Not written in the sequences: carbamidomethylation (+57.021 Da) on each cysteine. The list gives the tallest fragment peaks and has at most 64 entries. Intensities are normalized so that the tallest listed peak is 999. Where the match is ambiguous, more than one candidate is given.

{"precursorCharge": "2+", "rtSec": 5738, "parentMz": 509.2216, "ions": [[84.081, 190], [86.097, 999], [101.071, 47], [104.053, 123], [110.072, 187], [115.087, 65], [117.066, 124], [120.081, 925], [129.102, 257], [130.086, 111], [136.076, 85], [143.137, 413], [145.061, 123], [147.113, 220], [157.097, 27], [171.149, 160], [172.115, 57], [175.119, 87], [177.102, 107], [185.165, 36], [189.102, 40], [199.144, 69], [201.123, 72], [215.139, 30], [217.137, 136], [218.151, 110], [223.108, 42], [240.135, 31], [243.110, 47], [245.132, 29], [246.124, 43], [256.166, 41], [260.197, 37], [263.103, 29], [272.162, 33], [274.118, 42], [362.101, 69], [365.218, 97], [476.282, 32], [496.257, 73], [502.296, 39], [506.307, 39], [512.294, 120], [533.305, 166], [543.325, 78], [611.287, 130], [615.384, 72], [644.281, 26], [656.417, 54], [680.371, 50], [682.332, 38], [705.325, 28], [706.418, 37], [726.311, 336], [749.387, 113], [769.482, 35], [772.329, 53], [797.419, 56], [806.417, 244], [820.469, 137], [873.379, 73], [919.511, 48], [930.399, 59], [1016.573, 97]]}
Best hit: SGFDDMFAK
Probability correct: 99%
Alternatives: none
Elemental formula: C45H64N10O15S; Calculated monoisotopic mass: 1016.4273 Da; Mass error: +1.3 ppm; Bonds covered: 8 of 8; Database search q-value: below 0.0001; From protein: E3 SUMO-protein ligase RanBP2 (Ranbp2, A0A8I5YC36); Protein positions: 1524-1532; Protein's organism: Rattus norvegicus; Order taken from the database: none
Marked peaks: 84.081 -> immonium K-NH3; 104.053 -> immonium M; 117.066 -> a2; 120.081 -> immonium F; 129.102 -> y1-H2O; 130.086 -> y1-NH3; 145.061 -> b2; 147.113 -> y1; 201.123 -> y2-NH3; 218.151 -> y2; 274.118 -> b3-H2O; 362.101 -> internal DDM; 365.218 -> y3; 496.257 -> y4; 611.287 -> y5; 726.311 -> y6; 873.379 -> y7; 930.399 -> y8

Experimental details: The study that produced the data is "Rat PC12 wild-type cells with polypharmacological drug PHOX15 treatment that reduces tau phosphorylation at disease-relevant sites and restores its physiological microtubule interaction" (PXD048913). The sample was taken from Rattus norvegicus. The proteins had been digested by trypsin. Tandem mass spectra were obtained on Q Exactive.